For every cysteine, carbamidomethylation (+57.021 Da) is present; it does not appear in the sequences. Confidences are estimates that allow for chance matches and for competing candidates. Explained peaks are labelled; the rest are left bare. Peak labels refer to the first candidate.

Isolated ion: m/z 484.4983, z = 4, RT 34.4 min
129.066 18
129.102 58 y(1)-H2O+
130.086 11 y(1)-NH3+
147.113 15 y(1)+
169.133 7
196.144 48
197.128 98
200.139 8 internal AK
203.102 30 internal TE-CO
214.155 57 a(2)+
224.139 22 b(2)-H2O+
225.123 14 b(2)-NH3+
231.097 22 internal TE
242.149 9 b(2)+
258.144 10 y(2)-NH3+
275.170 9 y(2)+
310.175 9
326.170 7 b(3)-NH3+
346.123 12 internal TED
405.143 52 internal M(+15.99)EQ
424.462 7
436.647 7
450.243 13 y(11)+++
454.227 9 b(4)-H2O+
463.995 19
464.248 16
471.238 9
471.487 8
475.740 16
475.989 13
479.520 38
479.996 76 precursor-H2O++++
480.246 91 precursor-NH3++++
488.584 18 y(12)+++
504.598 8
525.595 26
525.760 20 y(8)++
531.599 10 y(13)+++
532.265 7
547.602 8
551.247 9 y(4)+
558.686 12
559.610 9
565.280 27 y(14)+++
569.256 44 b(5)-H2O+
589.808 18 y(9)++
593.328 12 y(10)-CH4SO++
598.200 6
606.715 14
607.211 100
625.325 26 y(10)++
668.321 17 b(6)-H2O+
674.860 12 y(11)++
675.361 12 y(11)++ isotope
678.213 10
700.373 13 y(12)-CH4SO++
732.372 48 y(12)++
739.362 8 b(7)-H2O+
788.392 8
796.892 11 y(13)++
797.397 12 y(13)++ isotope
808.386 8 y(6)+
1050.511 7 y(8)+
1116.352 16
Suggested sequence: QLTEDVAKLEKEM(+15.99)EQK
Probability correct: 0.99
Runners-up: none
Molecular formula: C81H139N21O31S | Calculated mass: 1933.9667 Da | Matched intensity: 61% | Taxon: Homo sapiens | Order not fixed by the main ion series: Q1-L2, L9-E10, K11-E12, M13-E14

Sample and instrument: The sample derives from Homo sapiens. Proteins were digested with trypsin. Ions fragmented via HCD.